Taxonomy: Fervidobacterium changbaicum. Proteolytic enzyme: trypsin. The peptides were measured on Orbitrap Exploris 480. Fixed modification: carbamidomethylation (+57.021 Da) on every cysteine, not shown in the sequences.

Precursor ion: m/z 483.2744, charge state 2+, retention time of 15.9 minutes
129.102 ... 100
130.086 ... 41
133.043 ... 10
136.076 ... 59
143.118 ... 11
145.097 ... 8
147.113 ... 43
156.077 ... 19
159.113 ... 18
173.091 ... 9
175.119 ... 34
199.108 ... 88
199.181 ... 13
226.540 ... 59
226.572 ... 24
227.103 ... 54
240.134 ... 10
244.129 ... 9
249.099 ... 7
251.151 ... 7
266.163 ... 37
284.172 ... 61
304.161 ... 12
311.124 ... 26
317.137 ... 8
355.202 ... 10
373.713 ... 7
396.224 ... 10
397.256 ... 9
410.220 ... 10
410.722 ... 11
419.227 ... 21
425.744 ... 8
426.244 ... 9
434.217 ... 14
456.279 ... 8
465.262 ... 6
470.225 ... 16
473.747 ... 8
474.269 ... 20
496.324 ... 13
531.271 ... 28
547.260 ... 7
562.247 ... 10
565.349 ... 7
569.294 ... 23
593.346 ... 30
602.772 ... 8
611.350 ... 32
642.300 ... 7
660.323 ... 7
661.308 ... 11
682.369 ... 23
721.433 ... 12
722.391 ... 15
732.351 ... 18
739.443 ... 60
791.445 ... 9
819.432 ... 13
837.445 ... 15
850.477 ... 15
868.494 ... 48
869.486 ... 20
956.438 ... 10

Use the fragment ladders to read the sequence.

Precursor m/z = 483.2744, charge = 2+, neutral mass = 964.534 Da.

y series | from C-terminus | start H2O + H+ (19.018):
y1 147.113: +128.095 = K
y2 284.172: +137.059 = H
y3 397.256: +113.084 = L/I
y4 496.324: +99.068 = V
y5 611.350: +115.026 = D
y6 739.443: +128.093 = K
y7 868.494: +129.051 = E
The last y ion falls 97.05 short of MH+, which corresponds to P

In the b series, reading runs from the N-terminus and begins at a proton (1.007):
b2 227.103: +226.096 = a gap (could be E + P, in either order)
b3 355.202: +128.099 = K
b4 470.225: +115.023 = D
b5 569.294: +99.069 = V
b6 682.369: +113.075 = L/I
b7 819.432: +137.063 = H
From the final b ion to the whole peptide (MH+ minus water): 128.10 = K

Spectrum assigned to PEKDVIHK (calc. 964.534 Da). The mass differences alone cannot distinguish L from I.

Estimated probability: 0.99
Fragment assignments:
| m/z | ion |
|---|---|
| 129.102 | y1-H2O |
| 130.086 | y1-NH3 |
| 147.113 | y1 |
| 199.108 | a2 |
| 227.103 | b2 |
| 244.129 | int. KD |
| 251.151 | int. IH |
| 266.163 | y2-H2O |
| 284.172 | y2 |
| 355.202 | b3 |
| 397.256 | y3 |
| 410.220 | b7^2 |
| 410.722 | b7^2+i |
| 425.744 | y7-H2O^2 |
| 426.244 | y7-H2O^2+i |
| 456.279 | int. KDVI |
| 470.225 | b4 |
| 474.269 | parent-H2O^2 |
| 496.324 | y4 |
| 569.294 | b5 |
| 593.346 | y5-H2O |
| 611.350 | y5 |
| 682.369 | b6 |
| 721.433 | y6-H2O |
| 739.443 | y6 |
| 791.445 | a7 |
| 819.432 | b7 |
| 850.477 | y7-H2O |
| 868.494 | y7 |